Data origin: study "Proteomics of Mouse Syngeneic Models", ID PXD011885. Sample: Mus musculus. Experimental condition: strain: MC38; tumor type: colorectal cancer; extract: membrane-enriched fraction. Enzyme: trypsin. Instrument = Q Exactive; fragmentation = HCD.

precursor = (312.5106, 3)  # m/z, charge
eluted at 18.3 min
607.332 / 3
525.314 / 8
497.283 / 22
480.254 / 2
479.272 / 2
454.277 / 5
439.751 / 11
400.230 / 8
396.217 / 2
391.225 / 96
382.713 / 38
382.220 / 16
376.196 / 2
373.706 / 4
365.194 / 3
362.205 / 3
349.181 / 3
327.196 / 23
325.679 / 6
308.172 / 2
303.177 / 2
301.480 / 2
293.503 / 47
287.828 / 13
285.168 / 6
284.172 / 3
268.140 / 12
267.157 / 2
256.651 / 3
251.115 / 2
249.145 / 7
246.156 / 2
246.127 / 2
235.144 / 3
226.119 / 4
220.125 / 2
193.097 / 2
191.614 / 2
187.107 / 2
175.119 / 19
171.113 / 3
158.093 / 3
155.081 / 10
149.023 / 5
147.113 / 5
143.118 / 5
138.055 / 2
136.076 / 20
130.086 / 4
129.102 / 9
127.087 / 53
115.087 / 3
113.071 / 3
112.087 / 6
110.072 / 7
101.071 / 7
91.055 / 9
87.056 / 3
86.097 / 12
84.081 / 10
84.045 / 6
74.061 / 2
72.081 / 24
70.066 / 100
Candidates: {"GPQRPPQR": "near certain, 99%"}
PTMs: none
Chemical formula: C39H66N16O11
Calculated mass: 934.5097 Da
Mass error: +0.3 ppm
Backbone bonds with an ion: 7 of 7
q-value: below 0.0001
Protein: Monocarboxylate transporter 4 (Slc16a3, P57787)
Residues: 213-220
Organism: Mus musculus
Observed mass: 934.510 Da
Stretches of unproven order: none
Identified fragments: imm. P at 70.066, imm. Q-NH3 at 84.045, imm. Q at 101.071, imm. R-NH3 at 112.087, a2 at 127.087, b2 at 155.081, y1-NH3 at 158.093, y1 at 175.119, b4(2+) at 220.125, internal-PQ at 226.119, y4(2+) at 249.145, y2-H2O at 285.168, y7(3+) at 293.503, y2 at 303.177, b6-H2O(2+) at 308.172, y5(2+) at 327.196, y3-H2O at 382.220, y6-NH3(2+) at 382.713, y6(2+) at 391.225, y3 at 400.230, y7(2+) at 439.751, y4-H2O at 479.272, y4-NH3 at 480.254, y4 at 497.283